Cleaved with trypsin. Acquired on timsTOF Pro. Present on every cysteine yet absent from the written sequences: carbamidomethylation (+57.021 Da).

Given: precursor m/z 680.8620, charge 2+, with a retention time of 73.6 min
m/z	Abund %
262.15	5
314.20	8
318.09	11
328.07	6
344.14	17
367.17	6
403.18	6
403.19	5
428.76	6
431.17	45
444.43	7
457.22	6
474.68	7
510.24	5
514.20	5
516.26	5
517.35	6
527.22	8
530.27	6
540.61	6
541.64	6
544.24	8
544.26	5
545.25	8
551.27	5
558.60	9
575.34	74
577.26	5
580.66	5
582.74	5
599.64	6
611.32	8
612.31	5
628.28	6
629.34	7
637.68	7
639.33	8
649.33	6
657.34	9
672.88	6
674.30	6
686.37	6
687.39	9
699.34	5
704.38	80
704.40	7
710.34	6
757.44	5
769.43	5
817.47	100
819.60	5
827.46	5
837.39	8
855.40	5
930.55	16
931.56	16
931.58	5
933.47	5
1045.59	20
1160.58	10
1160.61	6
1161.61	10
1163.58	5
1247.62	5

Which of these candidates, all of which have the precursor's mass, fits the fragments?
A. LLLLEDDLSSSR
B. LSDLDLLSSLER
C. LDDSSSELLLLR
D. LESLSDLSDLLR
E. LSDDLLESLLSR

LSDDLLESLLSR, labeled E. Tally of matched b and y ions: 1 for A, 6 for B, 3 for C, 1 for D and 9 for E.

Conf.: 0.99
Identified fragments: 817.47 is y7, 431.17 is b4, 1045.59 is y9, 931.56 is y8 13C, 930.55 is y8, 318.09 is int SDD, 657.34 is b6, 639.33 is b6-H2O, 704.40 is y6, 686.37 is y6-H2O, 1160.61 is y10, 403.18 is a4, 262.15 is y2, 544.26 is b5, 855.40 is b8-H2O, 516.26 is a5